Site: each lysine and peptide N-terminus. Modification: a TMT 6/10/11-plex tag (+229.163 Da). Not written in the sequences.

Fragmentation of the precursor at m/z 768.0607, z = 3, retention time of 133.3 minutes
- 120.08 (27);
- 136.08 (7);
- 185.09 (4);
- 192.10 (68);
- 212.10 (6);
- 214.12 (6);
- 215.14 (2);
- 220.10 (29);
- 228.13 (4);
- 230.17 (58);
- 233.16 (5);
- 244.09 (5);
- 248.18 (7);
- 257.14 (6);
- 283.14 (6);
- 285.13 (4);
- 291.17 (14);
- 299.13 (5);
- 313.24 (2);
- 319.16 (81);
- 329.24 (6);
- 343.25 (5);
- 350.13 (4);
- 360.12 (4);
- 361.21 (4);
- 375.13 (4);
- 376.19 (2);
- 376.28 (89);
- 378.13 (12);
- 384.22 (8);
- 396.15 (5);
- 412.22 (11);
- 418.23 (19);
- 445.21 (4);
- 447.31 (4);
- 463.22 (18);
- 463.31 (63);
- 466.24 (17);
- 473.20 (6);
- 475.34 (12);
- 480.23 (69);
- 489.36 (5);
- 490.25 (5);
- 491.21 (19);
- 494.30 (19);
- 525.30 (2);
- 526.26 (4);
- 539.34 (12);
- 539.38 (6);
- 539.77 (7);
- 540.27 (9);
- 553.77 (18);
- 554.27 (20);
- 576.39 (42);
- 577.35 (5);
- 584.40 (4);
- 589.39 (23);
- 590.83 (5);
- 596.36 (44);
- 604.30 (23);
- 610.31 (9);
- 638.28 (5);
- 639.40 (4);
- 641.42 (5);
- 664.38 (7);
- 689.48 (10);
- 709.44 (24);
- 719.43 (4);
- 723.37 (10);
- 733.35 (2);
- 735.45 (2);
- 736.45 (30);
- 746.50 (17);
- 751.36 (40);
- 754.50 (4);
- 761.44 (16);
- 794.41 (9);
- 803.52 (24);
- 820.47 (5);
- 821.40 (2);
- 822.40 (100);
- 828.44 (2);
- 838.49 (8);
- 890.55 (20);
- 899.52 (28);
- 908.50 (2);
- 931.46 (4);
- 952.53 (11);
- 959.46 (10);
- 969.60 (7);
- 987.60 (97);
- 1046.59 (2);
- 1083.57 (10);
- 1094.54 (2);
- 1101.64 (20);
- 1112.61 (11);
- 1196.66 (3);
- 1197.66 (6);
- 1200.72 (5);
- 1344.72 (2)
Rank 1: MENFAHFIMNEIGYK, probability 0.99
Formula: C100[13C]8H162N22[15N]2O27S2
Monoisotopic mass: 2301.1692 Da
Error: -3.9 ppm
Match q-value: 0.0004
Organism: Drosophila melanogaster
Order not shown by the fragments: none
Peaks accounted for: y1 376.28, y2 539.34, y3 596.36, y4 709.44, y5 838.49, y6 952.53, y7 1083.57, y8 1196.66, b1 361.21, b2 490.25, b3 604.30, b4 751.36, b5 822.40, b6 959.46, b6^2+ 480.23, b7^2+ 553.77, b8^2+ 610.31, y5-H2O 820.47, b4-H2O 733.35, a4 723.37, a5 794.41, a6 931.46, internal-MNE 375.13, internal-EIGY 463.22, immonium F 120.08, immonium Y 136.08, cleaved tag 230.17, b7^2+ 13C 554.27

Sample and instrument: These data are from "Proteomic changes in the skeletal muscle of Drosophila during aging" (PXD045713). The sample under study is from Drosophila melanogaster. Conditions of this sample: run type: fraction series; strain: w1118; material: thorax (skeletal muscle), male; mixed conditions: age 1 week and 8 weeks; fraction: 12. Digestion of the proteins employed trypsin. Instrument used: Orbitrap Fusion. Fragmentation used: HCD.